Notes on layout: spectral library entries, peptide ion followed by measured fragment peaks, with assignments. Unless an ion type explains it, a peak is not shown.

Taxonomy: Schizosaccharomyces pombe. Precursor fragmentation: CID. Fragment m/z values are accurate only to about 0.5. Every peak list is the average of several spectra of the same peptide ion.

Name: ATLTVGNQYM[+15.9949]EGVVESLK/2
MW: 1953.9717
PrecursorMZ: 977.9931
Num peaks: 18
468.40 14 b5-H2O
476.50 10 y4
575.40 32 y5
576.50 12 y5 isotope
640.50 12 b7-NH3
731.50 36 y7
785.00 25 y14(2+)
860.60 18 y8
930.50 4 b9-H2O
942.70 15 y17(2+)
1078.40 6 b10-NH3
1170.60 19 y10
1224.60 12 b11
1380.60 8 b13
1412.70 25 y12
1469.80 100 y13
1470.70 36 y13 isotope
1568.70 11 y14
Probability: 99%